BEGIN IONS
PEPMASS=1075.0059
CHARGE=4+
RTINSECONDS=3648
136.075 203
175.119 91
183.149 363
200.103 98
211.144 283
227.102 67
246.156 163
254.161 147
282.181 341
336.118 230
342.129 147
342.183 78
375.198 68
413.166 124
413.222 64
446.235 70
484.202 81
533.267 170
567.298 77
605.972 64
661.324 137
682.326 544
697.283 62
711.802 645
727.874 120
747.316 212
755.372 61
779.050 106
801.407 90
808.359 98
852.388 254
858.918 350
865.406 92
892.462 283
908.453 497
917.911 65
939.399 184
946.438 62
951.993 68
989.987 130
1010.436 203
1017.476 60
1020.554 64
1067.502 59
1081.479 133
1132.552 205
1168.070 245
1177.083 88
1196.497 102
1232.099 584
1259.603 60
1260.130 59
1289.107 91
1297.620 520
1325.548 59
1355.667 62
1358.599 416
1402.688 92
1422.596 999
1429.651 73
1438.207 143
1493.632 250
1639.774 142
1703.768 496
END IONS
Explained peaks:
- y1, 175.119
- y2, 246.156
- y3, 375.198
- y4, 446.235
- y5, 533.267
- y6, 661.324
- y7, 808.359
- y8, 939.399
- y9, 1010.436
- y10, 1081.479
- y11, 1196.497
- y12, 1325.548
- y13, 1422.596
- y13(2+), 711.802
- y14, 1493.632
- y14(2+), 747.316
- y16, 1703.768
- y16(2+), 852.388
- y17(2+), 917.911
- b2, 254.161
- b5, 567.298
- b6, 682.326
- b8, 892.462
- b9, 1020.554
- b12, 1355.667
- b13(2+), 727.874
- b14(2+), 801.407
- b15(2+), 858.918
- b16(2+), 908.453
- b16(3+), 605.972
- b17(2+), 989.987
- b20(2+), 1132.552
- b20(3+), 755.372
- b21(2+), 1168.070
- b21(3+), 779.050
- b22(2+), 1232.099
- b23(2+), 1297.620
- b25(2+), 1402.688
- b26(2+), 1438.207
- y9-CH4SO, 946.438
- y10-CH4SO, 1017.476
- y13-CH4SO, 1358.599
- y16-CH4SO, 1639.774
- b19-NH3(2+), 1067.502
- b23-NH3(2+), 1289.107
- internal PI-CO, 183.149
- internal AQ, 200.103
- internal PI, 211.144
- internal PE, 227.102
- internal PIA, 282.181
- internal YGD, 336.118
- internal PED, 342.129
- internal MPI, 342.183
- internal APED, 413.166
- internal MPIA, 413.222
- internal PEDAA, 484.202
- Y immonium, 136.075
Best hit: RPQGQDPIKYGDVFDVYGDLAQMPIAPEDAAMM(ox)QSAEAR
Chance of being right: 95%
Calculated monoisotopic mass: 4295.9926 Da; Explained intensity: 96%; Backbone bonds with an ion: 29 of 38; Observed mass: 4295.994 Da; Stretches of unproven order: R1-P2, Q3-Q5, P7-I8, Y10-D12, G18-L20, P24-I25

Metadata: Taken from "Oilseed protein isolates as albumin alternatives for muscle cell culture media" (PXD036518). Conditions of this sample: organism: Glycine max; material: soybean protein isolate; extract: alkaline extraction, acid precipitation, soluble at pH 7.2, ultrafiltration 3 kDa. Digested with trypsin. The peptide ions were fragmented by HCD; the mass spectrometer was Orbitrap Exploris 480.